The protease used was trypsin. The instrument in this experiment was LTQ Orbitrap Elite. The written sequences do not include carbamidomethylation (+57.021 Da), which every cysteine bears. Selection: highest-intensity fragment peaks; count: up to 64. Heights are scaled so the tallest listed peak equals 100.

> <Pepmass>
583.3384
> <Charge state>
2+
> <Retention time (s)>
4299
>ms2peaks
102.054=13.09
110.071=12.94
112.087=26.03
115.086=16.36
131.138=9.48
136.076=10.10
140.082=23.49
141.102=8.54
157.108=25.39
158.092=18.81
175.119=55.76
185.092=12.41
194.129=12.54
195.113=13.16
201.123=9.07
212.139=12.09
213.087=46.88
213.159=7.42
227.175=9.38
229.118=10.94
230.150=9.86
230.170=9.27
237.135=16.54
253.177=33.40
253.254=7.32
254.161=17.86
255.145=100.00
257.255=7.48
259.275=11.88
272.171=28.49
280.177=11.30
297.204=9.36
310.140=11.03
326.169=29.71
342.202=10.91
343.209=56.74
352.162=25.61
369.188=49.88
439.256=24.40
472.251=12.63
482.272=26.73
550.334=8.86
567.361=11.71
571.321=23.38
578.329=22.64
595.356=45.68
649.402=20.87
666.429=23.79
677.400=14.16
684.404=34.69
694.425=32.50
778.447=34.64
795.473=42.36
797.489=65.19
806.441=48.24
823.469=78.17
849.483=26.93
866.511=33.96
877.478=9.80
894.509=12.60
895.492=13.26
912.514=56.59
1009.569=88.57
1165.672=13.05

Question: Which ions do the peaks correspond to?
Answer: 175.119 = y1 +R; 272.171 = y2 +P; 343.209 = y3 +A; 472.251 = y4 +E; 571.321 = y5 +V; 684.404 = y6 +L; 797.489 = y7 +I; 912.514 = y8 +D; 1009.569 = y9 +P; 254.161 = b2 +RP; 369.188 = b3 +D; 482.272 = b4 +I; 595.356 = b5 +L; 694.425 = b6 +V; 823.469 = b7 +E; 894.509 = b8 +A; 157.108 = y1-H2O; 158.092 = y1-NH3; 255.145 = y2-NH3; 895.492 = y8-NH3; 237.135 = b2-NH3; 352.162 = b3-NH3; 578.329 = b5-NH3; 677.400 = b6-NH3; 806.441 = b7-NH3; 877.478 = b8-NH3; 567.361 = a5; 666.429 = a6; 795.473 = a7; 866.511 = a8; 1165.672 = parent; 185.092 = internal-PD-CO; 201.123 = internal-DI-CO; 213.087 = internal-PD; 213.159 = internal-LV; 227.175 = internal-IL; 229.118 = internal-DI; 326.169 = internal-PDI; 342.202 = internal-DIL; 439.256 = internal-PDIL; 102.054 = immonium E; 112.087 = immonium R-NH3

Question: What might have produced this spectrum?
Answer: RPDILVEAPR
How sure: secure, 99%
Next best: nothing close